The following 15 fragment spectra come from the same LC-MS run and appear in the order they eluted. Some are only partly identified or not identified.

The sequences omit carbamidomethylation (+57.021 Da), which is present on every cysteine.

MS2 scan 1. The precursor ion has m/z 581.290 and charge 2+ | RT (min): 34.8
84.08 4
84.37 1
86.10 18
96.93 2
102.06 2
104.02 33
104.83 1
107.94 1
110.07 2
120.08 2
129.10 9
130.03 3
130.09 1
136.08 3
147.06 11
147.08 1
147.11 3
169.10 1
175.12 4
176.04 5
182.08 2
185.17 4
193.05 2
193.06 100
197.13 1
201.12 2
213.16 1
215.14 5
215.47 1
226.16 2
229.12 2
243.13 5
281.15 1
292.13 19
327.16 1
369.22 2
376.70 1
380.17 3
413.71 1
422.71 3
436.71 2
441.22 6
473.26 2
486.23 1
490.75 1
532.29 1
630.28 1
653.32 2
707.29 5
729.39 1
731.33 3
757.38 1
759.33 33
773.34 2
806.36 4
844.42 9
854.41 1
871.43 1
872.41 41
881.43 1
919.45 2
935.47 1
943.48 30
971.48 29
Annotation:
m/z 175.12: y_1 +R
m/z 707.29: y_6
m/z 806.36: y_7 +V
m/z 919.45: y_8 +I
m/z 243.13: b_2 +EL
m/z 102.06: a_1
m/z 215.14: a_2
m/z 86.10: Imm-L/I
Peptide: ELIVSNSEDR
Reliability: high, 90%
Theoretical neutral mass: 1160.5673 Da
Matched intensity: 10%
Cleavages seen: 4 of 9
Order not shown by the fragments: E1-L2, S5-D9

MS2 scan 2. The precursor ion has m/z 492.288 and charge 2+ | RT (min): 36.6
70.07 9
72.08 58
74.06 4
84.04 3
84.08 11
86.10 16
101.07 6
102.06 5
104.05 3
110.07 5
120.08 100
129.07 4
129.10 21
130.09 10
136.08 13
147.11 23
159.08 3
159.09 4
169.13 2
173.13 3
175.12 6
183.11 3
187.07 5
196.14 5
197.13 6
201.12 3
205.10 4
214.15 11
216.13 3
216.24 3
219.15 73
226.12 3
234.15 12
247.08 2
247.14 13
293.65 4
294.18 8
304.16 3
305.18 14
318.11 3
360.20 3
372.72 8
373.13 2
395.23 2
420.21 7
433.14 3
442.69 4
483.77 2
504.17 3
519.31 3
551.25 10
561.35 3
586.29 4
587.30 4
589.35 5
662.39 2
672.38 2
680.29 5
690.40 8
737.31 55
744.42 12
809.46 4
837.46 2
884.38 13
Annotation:
m/z 147.11: y_1 +K
m/z 294.18: y_2 +F
m/z 395.23: y_3 +T
m/z 589.35: b_5
m/z 690.40: b_6 +T
m/z 837.46: b_7 +F
m/z 129.10: y_1-H2O
m/z 130.09: y_1-NH3
m/z 809.46: y_7-H2O
m/z 672.38: b_6-H2O
m/z 561.35: a_5
m/z 483.77: parent-NH3++
m/z 72.08: Imm-V
m/z 74.06: Imm-T
m/z 84.08: Imm-K-NH3
m/z 86.10: Imm-L/I
m/z 120.08: Imm-F
m/z 136.08: Imm-Y
Peptide: RLYGVTFK
Reliability: moderate, 70%
Probable second peptide in the scan: VFGEMDASK, 2+, precursor 492.23. Ions: y_2 234.15, b_2 247.14, b_3 304.16, y_3 305.18, y_4 420.21, y_5 551.25, y_7 737.31, y_8 884.38

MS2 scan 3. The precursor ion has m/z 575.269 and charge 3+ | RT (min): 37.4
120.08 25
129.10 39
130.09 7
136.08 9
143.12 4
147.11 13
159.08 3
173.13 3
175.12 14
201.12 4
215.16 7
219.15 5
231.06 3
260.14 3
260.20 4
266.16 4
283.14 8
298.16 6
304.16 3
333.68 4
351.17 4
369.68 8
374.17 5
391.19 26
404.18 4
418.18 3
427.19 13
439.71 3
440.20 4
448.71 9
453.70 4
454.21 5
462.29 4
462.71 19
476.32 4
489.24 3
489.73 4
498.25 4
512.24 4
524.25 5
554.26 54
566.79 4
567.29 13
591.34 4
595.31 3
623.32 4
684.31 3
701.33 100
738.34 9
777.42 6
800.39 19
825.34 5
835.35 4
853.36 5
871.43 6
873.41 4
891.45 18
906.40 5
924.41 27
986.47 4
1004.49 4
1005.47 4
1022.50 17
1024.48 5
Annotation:
m/z 175.12: y_1 +R
m/z 304.16: y_2 +E
m/z 391.19: y_3 +S
m/z 554.26: y_4 +Y
m/z 701.33: y_5 +F
m/z 351.17: y_5++
m/z 800.39: y_6 +V
m/z 871.43: y_7 +A
m/z 266.16: b_2 +HK
m/z 524.25: b_4 +EE
m/z 738.34: b_6 +VD
m/z 369.68: b_6++
m/z 853.36: b_7 +D
m/z 427.19: b_7++
m/z 924.41: b_8 +A
m/z 462.71: b_8++
m/z 512.24: b_9++ +V
m/z 374.17: y_3-NH3
m/z 684.31: y_5-NH3
m/z 418.18: b_7-H2O++
m/z 906.40: b_8-H2O
m/z 453.70: b_8-H2O++
m/z 1005.47: b_9-H2O
m/z 231.06: internal DD
m/z 120.08: Imm-F
m/z 136.08: Imm-Y
Peptide: HKEEVDDAVFYSER
Reliability: very high, 99%
Theoretical neutral mass: 1722.7849 Da
Matched intensity: 60%
Cleavages seen: 10 of 13
Order not shown by the fragments: H1-K2, V5-D6
Probable second peptide in the scan: KMNWETTLK, 2+, precursor 575.80. Ions: y_1 147.11, b_2 260.14, y_2 260.20, y_4 462.29, y_5 591.34, y_6 777.42, y_7 891.45, b_8 1004.49, y_8 1022.50

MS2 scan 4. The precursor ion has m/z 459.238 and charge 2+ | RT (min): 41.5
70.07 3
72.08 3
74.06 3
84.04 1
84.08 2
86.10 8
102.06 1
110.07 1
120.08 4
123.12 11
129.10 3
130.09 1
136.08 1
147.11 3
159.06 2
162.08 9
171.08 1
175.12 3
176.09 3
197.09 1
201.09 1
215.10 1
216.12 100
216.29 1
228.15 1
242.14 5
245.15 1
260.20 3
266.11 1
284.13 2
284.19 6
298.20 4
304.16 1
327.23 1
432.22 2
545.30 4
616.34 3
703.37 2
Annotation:
m/z 175.12: y_1 +R
m/z 304.16: y_2 +E
m/z 432.22: y_3 +Q
m/z 545.30: y_4 +L
m/z 616.34: y_5 +A
m/z 703.37: y_6 +S
m/z 215.10: b_2 +(ac)-AT
m/z 197.09: b_2-H2O
m/z 284.13: b_3-H2O
m/z 74.06: Imm-T
m/z 84.04: Imm-E-H2O
m/z 86.10: Imm-L/I
m/z 102.06: Imm-E
Peptide: (ac)-ATSALQER
Reliability: high, 90%
Theoretical neutral mass: 916.4614 Da
Matched intensity: 16%
Cleavages seen: 6 of 7
Order not shown by the fragments: A1-T2

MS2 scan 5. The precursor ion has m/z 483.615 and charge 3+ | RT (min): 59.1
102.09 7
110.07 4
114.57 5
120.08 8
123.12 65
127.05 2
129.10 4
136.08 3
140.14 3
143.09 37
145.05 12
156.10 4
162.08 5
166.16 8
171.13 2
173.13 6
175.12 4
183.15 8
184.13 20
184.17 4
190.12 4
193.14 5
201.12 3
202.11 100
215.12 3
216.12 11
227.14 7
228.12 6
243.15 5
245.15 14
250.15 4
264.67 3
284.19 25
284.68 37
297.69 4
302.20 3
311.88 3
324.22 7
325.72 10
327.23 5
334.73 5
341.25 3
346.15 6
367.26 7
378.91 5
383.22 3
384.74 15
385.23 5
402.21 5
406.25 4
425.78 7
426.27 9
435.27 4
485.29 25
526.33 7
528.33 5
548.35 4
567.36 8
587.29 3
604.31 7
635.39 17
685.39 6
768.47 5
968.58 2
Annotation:
m/z 175.12: y_1 +R
m/z 435.27: y_3 +IF
m/z 548.35: y_4 +L
m/z 635.39: y_5 +S
m/z 604.31: b_5
m/z 587.29: b_5-NH3
m/z 120.08: Imm-F
Peptide: KVM(ox)TQPISLIFR
Reliability: high, 90%
Theoretical neutral mass: 1447.8221 Da
Matched intensity: 7%
Cleavages seen: 5 of 11
Order not shown by the fragments: K1-Q5, P6-I7, I10-F11

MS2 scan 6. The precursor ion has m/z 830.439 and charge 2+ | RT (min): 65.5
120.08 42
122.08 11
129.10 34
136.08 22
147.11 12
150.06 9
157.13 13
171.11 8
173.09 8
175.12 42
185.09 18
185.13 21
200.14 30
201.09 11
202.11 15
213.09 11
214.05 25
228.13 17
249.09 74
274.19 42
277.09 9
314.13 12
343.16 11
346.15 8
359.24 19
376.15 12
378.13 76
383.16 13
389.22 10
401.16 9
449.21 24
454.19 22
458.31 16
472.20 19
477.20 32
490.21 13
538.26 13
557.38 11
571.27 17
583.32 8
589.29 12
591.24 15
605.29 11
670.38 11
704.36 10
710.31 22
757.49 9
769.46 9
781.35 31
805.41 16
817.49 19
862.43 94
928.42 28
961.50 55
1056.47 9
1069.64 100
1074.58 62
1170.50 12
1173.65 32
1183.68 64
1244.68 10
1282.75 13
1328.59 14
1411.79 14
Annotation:
m/z 175.12: y_1 +R
m/z 359.24: y_3 +AL
m/z 458.31: y_4 +V
m/z 557.38: y_5 +V
m/z 757.49: y_7 +SI
m/z 1069.64: y_10 +PTN
m/z 1183.68: y_11 +N
m/z 1282.75: y_12 +V
m/z 1411.79: y_13 +E
m/z 249.09: b_2 +TM(ox)
m/z 378.13: b_3 +E
m/z 477.20: b_4 +V
m/z 591.24: b_5 +N
m/z 185.09: b_2-CH4SO
m/z 314.13: b_3-CH4SO
m/z 449.21: a_4
m/z 343.16: internal EVN
m/z 376.15: internal M(ox)EV
Peptide: TM(ox)EVNPTNSIVVALR
Reliability: very high, 99%
Theoretical neutral mass: 1658.8662 Da
Matched intensity: 38%
Cleavages seen: 9 of 14
Order not shown by the fragments: T1-M2, P6-N8, S9-I10, A13-L14

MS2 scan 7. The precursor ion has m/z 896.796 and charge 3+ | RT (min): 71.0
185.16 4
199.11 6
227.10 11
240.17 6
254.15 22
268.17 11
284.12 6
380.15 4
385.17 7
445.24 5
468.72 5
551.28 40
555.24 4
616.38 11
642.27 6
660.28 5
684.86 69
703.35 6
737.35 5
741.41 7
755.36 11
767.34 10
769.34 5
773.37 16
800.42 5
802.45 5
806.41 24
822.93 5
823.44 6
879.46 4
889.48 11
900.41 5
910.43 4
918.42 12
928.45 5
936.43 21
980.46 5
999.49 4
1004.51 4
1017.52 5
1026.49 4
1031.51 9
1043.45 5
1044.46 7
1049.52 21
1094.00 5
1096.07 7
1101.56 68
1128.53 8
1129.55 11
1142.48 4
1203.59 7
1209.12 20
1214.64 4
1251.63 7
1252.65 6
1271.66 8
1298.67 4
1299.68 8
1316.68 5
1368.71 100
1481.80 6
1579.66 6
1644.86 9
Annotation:
m/z 616.38: y_5
m/z 802.45: y_7 +AD
m/z 889.48: y_8 +S
m/z 445.24: y_8++
m/z 1004.51: y_9 +D
m/z 1101.56: y_10 +P
m/z 551.28: y_10++
m/z 1214.64: y_11 +L
m/z 1271.66: y_12 +G
m/z 1368.71: y_13 +P
m/z 684.86: y_13++
m/z 1481.80: y_14 +I
m/z 741.41: y_14++
m/z 1644.86: y_15 +Y
m/z 822.93: y_15++
m/z 879.46: y_16++ +I
m/z 1096.07: y_21++
m/z 1209.12: y_23++ +PE
m/z 806.41: y_23+++
m/z 254.15: b_3-H2O
m/z 199.11: internal PE-CO
m/z 227.10: internal PE
m/z 268.17: internal IPG
m/z 284.12: internal PEG
m/z 385.17: internal PEGT
m/z 823.44: y_15++ iso1
Peptide: ATVPEGTSTSIYIPGLPDSADKEAIR
Reliability: very high, 99%
Theoretical neutral mass: 2687.3654 Da
Matched intensity: 64%
Cleavages seen: 13 of 25
Order not shown by the fragments: A1-V3, P4-E5, G6-S10, A20-D21, K22-R26
Probable second peptide in the scan: AYHEQLSVAEITNSVFEPAGM(ox)M(ox)TK, 3+, precursor 895.76. Ions: y_7 767.34, b_8 928.45, b_9 999.49, b_10 1128.53

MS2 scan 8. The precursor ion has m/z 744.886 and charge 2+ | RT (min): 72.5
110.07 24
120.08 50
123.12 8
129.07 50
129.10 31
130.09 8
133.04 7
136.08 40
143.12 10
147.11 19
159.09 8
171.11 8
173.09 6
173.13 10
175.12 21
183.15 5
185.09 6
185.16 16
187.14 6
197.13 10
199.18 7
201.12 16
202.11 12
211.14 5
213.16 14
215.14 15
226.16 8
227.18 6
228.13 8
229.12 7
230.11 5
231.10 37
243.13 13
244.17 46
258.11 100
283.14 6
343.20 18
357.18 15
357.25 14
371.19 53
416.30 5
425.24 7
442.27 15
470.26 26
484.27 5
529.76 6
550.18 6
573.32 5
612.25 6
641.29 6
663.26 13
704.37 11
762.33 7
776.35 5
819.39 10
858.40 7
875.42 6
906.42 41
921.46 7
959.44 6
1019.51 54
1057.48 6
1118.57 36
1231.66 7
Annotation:
m/z 147.11: y_1 +K
m/z 244.17: y_2 +P
m/z 357.25: y_3 +L
m/z 573.32: y_5 +TD
m/z 704.37: y_6 +M
m/z 819.39: y_7 +D
m/z 906.42: y_8 +S
m/z 1019.51: y_9 +I
m/z 1118.57: y_10 +V
m/z 1231.66: y_11 +I
m/z 129.07: b_2 +GA
m/z 258.11: b_3 +E
m/z 371.19: b_4 +I
m/z 470.26: b_5 +V
m/z 129.10: y_1-H2O
m/z 130.09: y_1-NH3
m/z 226.16: y_2-H2O
m/z 230.11: a_3
m/z 343.20: a_4
m/z 442.27: a_5
m/z 173.13: internal IS-CO
m/z 183.15: internal LP-CO
m/z 185.16: internal IV-CO
m/z 201.12: internal IS
m/z 211.14: internal LP
m/z 213.16: internal IV
m/z 215.14: internal EI-CO
m/z 229.12: internal DL
m/z 243.13: internal EI
Peptide: GAEIVISDMTDLPK
Reliability: very high, 99%
Theoretical neutral mass: 1487.7541 Da
Matched intensity: 63%
Cleavages seen: 11 of 13
Order not shown by the fragments: G1-A2, T10-D11

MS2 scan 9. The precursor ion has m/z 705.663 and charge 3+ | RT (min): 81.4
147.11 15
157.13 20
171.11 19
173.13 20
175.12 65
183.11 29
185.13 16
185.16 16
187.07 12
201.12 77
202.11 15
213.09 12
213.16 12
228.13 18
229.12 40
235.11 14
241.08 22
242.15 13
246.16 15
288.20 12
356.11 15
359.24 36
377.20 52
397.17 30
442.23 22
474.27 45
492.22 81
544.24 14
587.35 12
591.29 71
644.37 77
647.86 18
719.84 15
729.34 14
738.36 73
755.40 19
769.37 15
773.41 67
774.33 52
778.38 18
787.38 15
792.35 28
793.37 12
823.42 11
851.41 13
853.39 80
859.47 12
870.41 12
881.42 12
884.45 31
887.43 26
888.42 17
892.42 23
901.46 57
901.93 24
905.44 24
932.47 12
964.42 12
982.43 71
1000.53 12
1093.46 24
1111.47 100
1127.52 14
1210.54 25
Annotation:
m/z 175.12: y_1 +R
m/z 246.16: y_2 +A
m/z 377.20: y_3 +M
m/z 492.22: y_4 +D
m/z 591.29: y_5 +V
m/z 738.36: y_6 +F
m/z 853.39: y_7 +D
m/z 982.43: y_8 +E
m/z 1111.47: y_9 +E
m/z 1210.54: y_10 +V
m/z 185.13: b_2 +AL
m/z 242.15: b_3 +G
m/z 905.44: b_10
m/z 964.42: y_8-H2O
m/z 1093.46: y_9-H2O
m/z 887.43: b_10-H2O
m/z 157.13: a_2
m/z 171.11: internal LG
m/z 173.13: internal SL-CO
m/z 183.11: internal SL-H2O
m/z 185.16: internal LV-CO
m/z 201.12: internal SL
m/z 213.16: internal LV
Peptide: ALGM(ox)STGASLVEEDFVDMAR
Reliability: very high, 99%
Theoretical neutral mass: 2113.9660 Da
Matched intensity: 50%
Cleavages seen: 12 of 19
Order not shown by the fragments: A1-L2, M4-L10
Probable second peptide in the scan: EVADFLGTVHHSYVYTVQEGLDAIR, 4+, precursor 705.61. Ions: b_2 229.12, y_2 288.20, y_3 359.24, y_4 474.27, y_5 587.35, y_6 644.37, y_7 773.41, b_9 932.47

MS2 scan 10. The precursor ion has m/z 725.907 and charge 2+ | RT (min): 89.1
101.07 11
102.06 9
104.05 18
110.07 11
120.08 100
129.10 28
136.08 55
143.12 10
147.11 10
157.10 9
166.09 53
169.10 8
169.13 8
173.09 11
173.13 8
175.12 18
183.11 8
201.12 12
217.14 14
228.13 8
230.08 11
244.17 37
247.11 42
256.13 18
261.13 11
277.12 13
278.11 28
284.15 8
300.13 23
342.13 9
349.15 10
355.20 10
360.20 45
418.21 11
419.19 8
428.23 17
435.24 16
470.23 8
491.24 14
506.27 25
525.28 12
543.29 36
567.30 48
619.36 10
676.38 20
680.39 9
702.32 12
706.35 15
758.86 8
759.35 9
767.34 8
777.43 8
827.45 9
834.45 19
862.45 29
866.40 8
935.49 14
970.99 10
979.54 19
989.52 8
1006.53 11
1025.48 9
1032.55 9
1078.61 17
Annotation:
m/z 175.12: y_1 +R
m/z 979.54: y_8
m/z 1078.61: y_9 +V
m/z 173.09: b_2 +TA
m/z 256.13: b_3-H2O
m/z 355.20: b_4-H2O
m/z 120.08: Imm-F
Peptide: TATVVSFTWGLLR
Reliability: high, 90%
Theoretical neutral mass: 1449.7980 Da
Matched intensity: 17%
Cleavages seen: 4 of 12
Order not shown by the fragments: T1-A2, T3-V4, S6-L12

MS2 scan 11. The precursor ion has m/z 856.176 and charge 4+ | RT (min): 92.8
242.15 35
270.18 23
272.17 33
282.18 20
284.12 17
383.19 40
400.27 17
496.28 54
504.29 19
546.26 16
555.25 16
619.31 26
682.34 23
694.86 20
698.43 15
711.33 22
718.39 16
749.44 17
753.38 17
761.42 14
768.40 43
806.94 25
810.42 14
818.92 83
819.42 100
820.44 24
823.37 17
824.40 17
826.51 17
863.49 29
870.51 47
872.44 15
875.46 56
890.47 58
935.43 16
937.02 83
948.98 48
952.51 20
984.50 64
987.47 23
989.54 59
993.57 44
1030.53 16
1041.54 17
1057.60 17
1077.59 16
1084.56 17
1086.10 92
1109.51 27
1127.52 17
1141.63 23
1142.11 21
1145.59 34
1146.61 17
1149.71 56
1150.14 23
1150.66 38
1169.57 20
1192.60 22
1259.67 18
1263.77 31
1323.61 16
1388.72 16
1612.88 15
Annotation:
m/z 504.29: y_4
m/z 619.31: y_5 +D
m/z 718.39: y_6 +V
m/z 890.47: y_8 +AT
m/z 989.54: y_9 +V
m/z 1259.67: y_12 +NGV
m/z 1388.72: y_13 +E
m/z 694.86: y_13++
m/z 768.40: y_14++ +F
m/z 818.92: y_15++ +T
m/z 875.46: y_16++ +L
m/z 948.98: y_17++ +M(ox)
m/z 984.50: y_18++ +A
m/z 1084.56: y_20++ +SL
m/z 1192.60: y_22++ +DT
m/z 383.19: b_4
m/z 496.28: b_5 +I
m/z 682.34: b_7 +GE
m/z 753.38: b_8 +A
m/z 1323.61: b_14-H2O
m/z 242.15: internal AIG
m/z 270.18: internal VVA
m/z 282.18: internal PAI
m/z 284.12: internal DPA
m/z 819.42: y_15++ iso1
Peptide: VDPAIGEAGDIDTSLAM(ox)LTFENGVVATVDNSRK
Reliability: very high, 99%
Theoretical neutral mass: 3420.6719 Da
Matched intensity: 47%
Cleavages seen: 18 of 32
Order not shown by the fragments: V1-A4, G6-E7, G9-I11, D12-T13, S14-L15, N22-V24, A26-T27, N30-K33

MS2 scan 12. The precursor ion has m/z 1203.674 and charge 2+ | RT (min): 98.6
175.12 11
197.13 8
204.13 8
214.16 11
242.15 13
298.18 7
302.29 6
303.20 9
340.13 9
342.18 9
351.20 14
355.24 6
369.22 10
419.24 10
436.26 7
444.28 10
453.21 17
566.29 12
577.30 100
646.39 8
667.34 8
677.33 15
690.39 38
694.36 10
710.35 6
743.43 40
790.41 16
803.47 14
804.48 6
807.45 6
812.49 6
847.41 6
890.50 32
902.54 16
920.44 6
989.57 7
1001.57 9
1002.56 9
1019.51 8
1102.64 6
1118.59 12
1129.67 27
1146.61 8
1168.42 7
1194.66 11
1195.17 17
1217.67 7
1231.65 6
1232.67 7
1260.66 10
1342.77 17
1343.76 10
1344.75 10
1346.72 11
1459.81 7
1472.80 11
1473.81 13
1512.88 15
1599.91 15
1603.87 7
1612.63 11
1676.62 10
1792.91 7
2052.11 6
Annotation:
m/z 351.20: y_3 +GFK
m/z 577.30: y_5 +PE
m/z 690.39: y_6 +L
m/z 803.47: y_7 +I
m/z 902.54: y_8 +V
m/z 1129.67: y_11 +GAV
m/z 1342.77: y_13 +NV
m/z 1512.88: y_15 +GL
m/z 1599.91: y_16 +S
m/z 566.29: b_6
m/z 694.36: b_7 +Q
m/z 807.45: b_8 +L
m/z 1603.87: b_17
m/z 2052.11: y_21-NH3
m/z 677.33: b_7-NH3
m/z 790.41: b_8-NH3
m/z 1260.66: b_13-NH3
m/z 197.13: a_2
m/z 1194.66: parent-H2O++
m/z 1195.17: parent-NH3++
m/z 214.16: internal QL-CO
m/z 242.15: internal QL
m/z 342.18: internal LGNG
Peptide: (pyro)-QILGNGQLSGLNVGAVVILPEGFK
Reliability: high, 90%
Theoretical neutral mass: 2405.3318 Da
Matched intensity: 50%
Cleavages seen: 11 of 23
Order not shown by the fragments: Q1-G6, G10-L11, N12-V13, G14-V16, P20-E21, G22-K24

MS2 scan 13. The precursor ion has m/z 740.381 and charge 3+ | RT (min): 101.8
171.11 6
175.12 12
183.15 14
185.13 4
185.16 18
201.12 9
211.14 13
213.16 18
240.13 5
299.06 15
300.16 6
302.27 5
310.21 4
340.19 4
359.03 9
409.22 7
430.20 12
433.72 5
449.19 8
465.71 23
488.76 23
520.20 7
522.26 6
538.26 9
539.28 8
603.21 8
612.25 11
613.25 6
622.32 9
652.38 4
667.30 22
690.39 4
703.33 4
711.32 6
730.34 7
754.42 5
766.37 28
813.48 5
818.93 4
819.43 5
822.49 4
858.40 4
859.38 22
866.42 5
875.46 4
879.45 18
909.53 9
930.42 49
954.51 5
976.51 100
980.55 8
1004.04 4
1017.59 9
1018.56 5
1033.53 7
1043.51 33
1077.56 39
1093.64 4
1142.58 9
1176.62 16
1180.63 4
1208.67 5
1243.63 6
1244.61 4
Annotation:
m/z 175.12: y_1 +R
m/z 409.22: y_3 +FS
m/z 538.26: y_4 +E
m/z 667.30: y_5 +E
m/z 766.37: y_6 +V
m/z 879.45: y_7 +L
m/z 976.51: y_8 +P
m/z 488.76: y_8++
m/z 1077.56: y_9 +T
m/z 539.28: y_9++
m/z 1176.62: y_10 +V
m/z 520.20: b_4
m/z 730.34: b_6 +PL
m/z 859.38: b_7 +E
m/z 430.20: b_7++
m/z 930.42: b_8 +A
m/z 465.71: b_8++
m/z 1043.51: b_9 +L
m/z 522.26: b_9++
m/z 1142.58: b_10 +V
m/z 1243.63: b_11 +T
m/z 622.32: b_11++
m/z 240.13: b_2-H2O
m/z 866.42: b_8-CH4SO
m/z 183.15: internal PL-CO
m/z 185.13: internal AL
m/z 185.16: internal LV-CO
m/z 201.12: internal VT
m/z 211.14: internal PL
m/z 213.16: internal LV
m/z 310.21: internal PLV
m/z 340.19: internal PLE
Peptide: KEM(ox)DPLEALVTPLVEEFSR
Reliability: very high, 99%
Theoretical neutral mass: 2218.1191 Da
Matched intensity: 74%
Cleavages seen: 13 of 18
Order not shown by the fragments: K1-D4, P5-L6, F17-S18

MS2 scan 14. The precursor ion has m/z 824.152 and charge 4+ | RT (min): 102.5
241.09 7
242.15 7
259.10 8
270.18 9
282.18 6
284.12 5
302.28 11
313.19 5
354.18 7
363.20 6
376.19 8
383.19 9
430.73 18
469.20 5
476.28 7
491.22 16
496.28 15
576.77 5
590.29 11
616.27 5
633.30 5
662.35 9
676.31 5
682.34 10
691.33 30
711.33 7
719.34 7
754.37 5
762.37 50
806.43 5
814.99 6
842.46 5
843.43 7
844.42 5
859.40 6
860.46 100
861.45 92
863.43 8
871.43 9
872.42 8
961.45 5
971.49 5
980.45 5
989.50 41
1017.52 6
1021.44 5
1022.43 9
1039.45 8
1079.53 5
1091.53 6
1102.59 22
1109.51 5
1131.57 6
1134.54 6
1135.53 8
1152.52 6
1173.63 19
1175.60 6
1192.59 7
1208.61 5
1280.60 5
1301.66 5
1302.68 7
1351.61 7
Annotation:
m/z 376.19: y_3 +NSR
m/z 491.22: y_4 +D
m/z 590.29: y_5 +V
m/z 691.33: y_6 +T
m/z 762.37: y_7 +A
m/z 861.45: y_8 +V
m/z 1017.52: y_10 +GV
m/z 1131.57: y_11 +N
m/z 383.19: b_4
m/z 496.28: b_5 +I
m/z 682.34: b_7 +GE
m/z 843.43: y_8-H2O
m/z 844.42: y_8-NH3
m/z 1135.53: b_12-H2O
m/z 242.15: internal AIG
m/z 270.18: internal VVA
m/z 282.18: internal PAI
m/z 284.12: internal DPA
Peptide: VDPAIGEAGDIDTSLAM(ox)LTFENGVVATVDNSR
Reliability: high, 90%
Theoretical neutral mass: 3292.5769 Da
Matched intensity: 40%
Cleavages seen: 11 of 31
Order not shown by the fragments: V1-A4, G6-E7, A8-E21, G23-V24, N30-R32

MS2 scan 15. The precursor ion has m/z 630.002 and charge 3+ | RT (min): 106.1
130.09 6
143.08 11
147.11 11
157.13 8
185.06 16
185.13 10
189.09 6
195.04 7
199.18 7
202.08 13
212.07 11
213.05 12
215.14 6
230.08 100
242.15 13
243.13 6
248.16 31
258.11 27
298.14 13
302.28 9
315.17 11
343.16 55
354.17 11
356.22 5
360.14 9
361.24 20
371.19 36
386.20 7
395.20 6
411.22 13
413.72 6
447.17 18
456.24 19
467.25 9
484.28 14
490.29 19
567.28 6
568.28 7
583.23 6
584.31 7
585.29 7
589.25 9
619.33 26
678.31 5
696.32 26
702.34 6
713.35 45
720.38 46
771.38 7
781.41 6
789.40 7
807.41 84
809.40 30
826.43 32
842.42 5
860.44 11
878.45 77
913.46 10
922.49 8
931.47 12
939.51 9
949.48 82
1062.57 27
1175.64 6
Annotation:
m/z 147.11: y_1 +K
m/z 248.16: y_2 +T
m/z 361.24: y_3 +I
m/z 490.29: y_4 +E
m/z 619.33: y_5 +E
m/z 720.38: y_6 +T
m/z 807.41: y_7 +S
m/z 878.45: y_8 +A
m/z 949.48: y_9 +A
m/z 1062.57: y_10 +L
m/z 230.08: b_2 +DN
m/z 343.16: b_3 +L
m/z 456.24: b_4 +L
m/z 713.35: b_6 +QE
m/z 826.43: b_7 +L
m/z 939.51: b_8 +L
m/z 130.09: y_1-NH3
m/z 789.40: y_7-H2O
m/z 395.20: y_7-H2O++
m/z 860.44: y_8-H2O
m/z 931.47: y_9-H2O
m/z 212.07: b_2-H2O
m/z 213.05: b_2-NH3
m/z 567.28: b_5-NH3
m/z 696.32: b_6-NH3
m/z 809.40: b_7-NH3
m/z 922.49: b_8-NH3
m/z 202.08: a_2
m/z 315.17: a_3
m/z 143.08: internal AA
m/z 157.13: internal LA-CO
m/z 185.13: internal LA
m/z 189.09: internal ST
m/z 215.14: internal IT
m/z 242.15: internal LQ
m/z 243.13: internal EL
m/z 258.11: internal QE
m/z 356.22: internal ELL
m/z 360.14: internal TEE
m/z 371.19: internal LQE
m/z 447.17: internal STEE
m/z 484.28: internal LLQE
Peptide: DNLLQELLAASTEEITK
Reliability: very high, 99%
Theoretical neutral mass: 1886.9837 Da
Matched intensity: 85%
Cleavages seen: 14 of 16
Order not shown by the fragments: D1-N2, Q5-E6

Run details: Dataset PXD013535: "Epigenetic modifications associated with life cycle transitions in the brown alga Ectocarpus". Taxonomy: Ectocarpus siliculosus. Sample details: strain: Ec32; material: histones from isolated nuclei; extract: acid-extracted histones, SDS-PAGE gel band, protease digest. Protein cleavage by trypsin. Instrument: Q Exactive HF-X; fragmentation: HCD.